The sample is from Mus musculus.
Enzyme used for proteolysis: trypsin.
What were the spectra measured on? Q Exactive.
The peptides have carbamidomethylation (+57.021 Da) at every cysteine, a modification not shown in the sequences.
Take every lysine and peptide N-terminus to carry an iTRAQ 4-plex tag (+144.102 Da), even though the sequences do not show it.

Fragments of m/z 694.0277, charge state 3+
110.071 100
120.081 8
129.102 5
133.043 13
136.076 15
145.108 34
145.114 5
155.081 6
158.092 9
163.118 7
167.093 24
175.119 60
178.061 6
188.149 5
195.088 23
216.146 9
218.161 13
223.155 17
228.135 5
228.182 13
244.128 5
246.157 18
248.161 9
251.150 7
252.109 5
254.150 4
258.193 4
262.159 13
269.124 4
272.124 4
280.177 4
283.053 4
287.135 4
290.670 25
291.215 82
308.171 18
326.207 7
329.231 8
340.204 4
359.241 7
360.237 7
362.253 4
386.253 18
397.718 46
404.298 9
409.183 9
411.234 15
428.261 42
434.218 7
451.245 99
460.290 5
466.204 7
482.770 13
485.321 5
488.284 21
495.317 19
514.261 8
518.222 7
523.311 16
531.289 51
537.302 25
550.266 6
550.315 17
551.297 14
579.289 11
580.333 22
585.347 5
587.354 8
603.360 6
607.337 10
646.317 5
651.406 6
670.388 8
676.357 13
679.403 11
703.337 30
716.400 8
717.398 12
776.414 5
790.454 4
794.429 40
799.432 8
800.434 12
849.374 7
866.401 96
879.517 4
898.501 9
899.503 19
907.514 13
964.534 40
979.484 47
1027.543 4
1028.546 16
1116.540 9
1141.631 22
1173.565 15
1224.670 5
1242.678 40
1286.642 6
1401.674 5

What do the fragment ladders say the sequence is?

Taking the precursor at m/z 694.0277 with its charge of 3+, we get a neutral mass of 2079.061 Da.

y ladder from the C-terminus, baseline water + proton = 19.018:
y1 175.119: +156.101 = R
y ion 531.289: +356.170 = an unresolved gap
y ion 646.317: +115.028 = D
y ion 703.337: +57.020 = G
y ion 866.401: +163.064 = Y
y ion 979.484: +113.083 = L/I
y ion 1116.540: +137.056 = H
y ion 1173.565: +57.025 = G
y ion 1286.642: +113.077 = L/I
y ion 1401.674: +115.032 = D
MH+ exceeds the last y ion by 678.39, corresponding to an unresolved gap

b series from the N-terminal end, starting value H+ (1.007):
b1 216.146: +215.139 = A with the terminal +144.10
b2 329.231: +113.085 = L/I
b3 386.253: +57.022 = G
b4 523.311: +137.058 = H
b5 580.333: +57.022 = G
b6 679.403: +99.070 = V
b7 794.429: +115.026 = D
b8 907.514: +113.085 = L/I
b9 964.534: +57.020 = G

The steps fix ALGHGVDLGHLYGD{356.170}R, where a mass stands for residues that they leave open. L = Leu or Ile.

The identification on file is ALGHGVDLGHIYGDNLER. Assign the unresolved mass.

356.170 Da is NLE, whose residues add up to 356.170.
The whole peptide comes to 2079.062 Da, against 2079.061 measured.

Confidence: firm, 99%
Peak labels:
m/z 110.071: imm H
m/z 136.076: imm Y
m/z 145.108: cleaved tag
m/z 158.092: y1-NH3
m/z 167.093: int(GH-CO)
m/z 175.119: y1
m/z 188.149: a1
m/z 195.088: int(GH)
m/z 216.146: b1
m/z 223.155: int(HI-CO)
m/z 228.135: int(NL)
m/z 251.150: int(HI)
m/z 252.109: int(GHG)
m/z 262.159: b4²⁺
m/z 272.124: int(GVD)
m/z 287.135: y2-NH3
m/z 290.670: b5²⁺
m/z 308.171: int(LGH)
m/z 329.231: b2
m/z 340.204: b6²⁺
m/z 386.253: b3
m/z 397.718: b7²⁺
m/z 409.183: int(HGVD)
m/z 482.770: b9²⁺
m/z 495.317: a4
m/z 514.261: y4-NH3
m/z 523.311: b4
m/z 531.289: y4
m/z 550.266: y9-NH3²⁺
m/z 551.297: b10²⁺
m/z 580.333: b5
m/z 646.317: y5
m/z 651.406: a6
m/z 679.403: b6
m/z 703.337: y6
m/z 776.414: b7-H2O
m/z 794.429: b7
m/z 849.374: y7-NH3
m/z 866.401: y7
m/z 879.517: a8
m/z 907.514: b8
m/z 964.534: b9
m/z 979.484: y8
m/z 1116.540: y9
m/z 1173.565: y10
m/z 1286.642: y11
m/z 1401.674: y12